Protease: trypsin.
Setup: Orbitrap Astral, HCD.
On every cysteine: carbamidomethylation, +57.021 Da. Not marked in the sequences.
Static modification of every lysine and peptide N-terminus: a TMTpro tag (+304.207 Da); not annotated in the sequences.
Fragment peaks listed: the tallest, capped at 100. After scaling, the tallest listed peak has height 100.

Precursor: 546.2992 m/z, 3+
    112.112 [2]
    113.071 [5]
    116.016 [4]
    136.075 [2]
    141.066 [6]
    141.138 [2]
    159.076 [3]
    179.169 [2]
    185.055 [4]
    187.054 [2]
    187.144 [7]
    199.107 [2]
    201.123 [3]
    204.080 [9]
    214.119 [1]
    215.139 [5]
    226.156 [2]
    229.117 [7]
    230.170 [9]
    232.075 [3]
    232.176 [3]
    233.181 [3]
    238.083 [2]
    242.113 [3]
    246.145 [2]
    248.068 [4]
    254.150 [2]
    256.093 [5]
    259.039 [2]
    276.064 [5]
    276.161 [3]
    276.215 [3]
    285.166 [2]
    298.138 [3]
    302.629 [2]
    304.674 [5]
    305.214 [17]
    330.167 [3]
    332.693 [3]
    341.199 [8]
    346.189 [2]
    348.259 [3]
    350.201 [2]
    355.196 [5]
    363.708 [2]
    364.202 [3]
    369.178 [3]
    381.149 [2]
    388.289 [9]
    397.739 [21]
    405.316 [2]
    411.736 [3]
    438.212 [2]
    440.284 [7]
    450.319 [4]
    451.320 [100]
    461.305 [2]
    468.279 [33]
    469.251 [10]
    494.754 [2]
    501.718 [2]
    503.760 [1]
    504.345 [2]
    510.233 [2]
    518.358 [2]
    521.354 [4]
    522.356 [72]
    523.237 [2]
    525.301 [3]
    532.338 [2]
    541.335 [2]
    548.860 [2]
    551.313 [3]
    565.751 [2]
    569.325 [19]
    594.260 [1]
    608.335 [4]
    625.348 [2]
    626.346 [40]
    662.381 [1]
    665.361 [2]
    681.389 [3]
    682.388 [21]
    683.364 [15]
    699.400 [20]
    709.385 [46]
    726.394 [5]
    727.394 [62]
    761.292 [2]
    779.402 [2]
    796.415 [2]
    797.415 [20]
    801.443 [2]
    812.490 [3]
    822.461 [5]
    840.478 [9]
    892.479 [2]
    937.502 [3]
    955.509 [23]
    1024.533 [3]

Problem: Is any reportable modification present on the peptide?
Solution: Negative.

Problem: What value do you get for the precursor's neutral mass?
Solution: 1635.876 Da, calculated as (m/z − 1.00728) × 3.

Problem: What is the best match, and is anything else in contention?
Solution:
1. YTGTLDCAK: 99%

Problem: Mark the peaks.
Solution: [(136.075, "imm Y"), (141.066, "internal-TG-H2O"), (159.076, "internal-TG"), (187.144, "internal-TL-CO"), (201.123, "internal-LD-CO"), (204.080, "internal-CA-CO"), (215.139, "internal-TL"), (229.117, "internal-LD"), (232.075, "internal-CA"), (248.068, "internal-DC-CO"), (276.064, "internal-DC"), (305.214, "tag ion"), (330.167, "internal-TLD"), (440.284, "a_1"), (451.320, "y_1"), (468.279, "b_1"), (504.345, "y_2-H2O"), (522.356, "y_2"), (541.335, "a_2"), (551.313, "b_2-H2O"), (569.325, "b_2"), (608.335, "b_3-H2O"), (626.346, "b_3"), (665.361, "y_3-NH3"), (682.388, "y_3"), (699.400, "a_4"), (709.385, "b_4-H2O"), (727.394, "b_4"), (779.402, "y_4-H2O"), (797.415, "y_4"), (822.461, "b_5-H2O"), (840.478, "b_5"), (937.502, "b_6-H2O"), (955.509, "b_6")]